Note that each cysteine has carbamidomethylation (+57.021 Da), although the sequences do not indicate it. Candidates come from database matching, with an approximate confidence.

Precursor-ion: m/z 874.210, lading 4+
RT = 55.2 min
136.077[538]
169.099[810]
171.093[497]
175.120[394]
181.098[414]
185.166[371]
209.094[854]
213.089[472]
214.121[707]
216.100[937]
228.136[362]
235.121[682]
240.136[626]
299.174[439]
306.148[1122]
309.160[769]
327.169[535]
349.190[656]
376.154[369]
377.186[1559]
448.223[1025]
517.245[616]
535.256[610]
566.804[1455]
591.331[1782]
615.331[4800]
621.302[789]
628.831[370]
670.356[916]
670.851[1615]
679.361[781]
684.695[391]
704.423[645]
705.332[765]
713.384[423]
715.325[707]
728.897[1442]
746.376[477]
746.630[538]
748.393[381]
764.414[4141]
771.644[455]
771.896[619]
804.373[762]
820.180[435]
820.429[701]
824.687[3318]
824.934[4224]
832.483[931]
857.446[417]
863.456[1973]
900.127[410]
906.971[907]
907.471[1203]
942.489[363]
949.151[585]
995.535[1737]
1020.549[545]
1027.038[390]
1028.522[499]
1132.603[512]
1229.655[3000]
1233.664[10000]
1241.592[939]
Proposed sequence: [Acetyl]-RVLTHFFEREPPAASWAVQPHYQLPTAFR
Probability correct: 99%
PTMs: acetylation on the N-terminus
Molecular formula: C164H237N45O41
Calculated mass: 3492.7844 Da
Share of listed intensity explained: 51%
Bond coverage: 15 of 28
From protein: Xaa-Arg dipeptidase (PM20D2, Q8IYS1)
Position in protein: 60-88
Species: Homo sapiens
Precursor neutral mass: 3492.811 Da
Peak annotations:
mz,ion
175.120,y1
591.331,y5
704.423,y6
832.483,y7
995.535,y8
1132.603,y9
566.804,y9²⁺
1229.655,y10
615.331,y10²⁺
728.897,y12²⁺
764.414,y13²⁺
857.446,y14²⁺
900.127,y23³⁺
949.151,y24³⁺
1028.522,y26³⁺
771.644,y26⁴⁺
824.687,y28⁴⁺
679.361,b10²⁺
670.356,b10-H2O²⁺
670.851,b10-NH3²⁺
240.136,PAA internal
299.174,AVQ internal
327.169,PAAS internal
136.077,Y immonium
771.896,y26⁴⁺ 13C
824.934,y28⁴⁺ 13C

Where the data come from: The analysed material came from Homo sapiens. Ion dissociation was performed by HCD.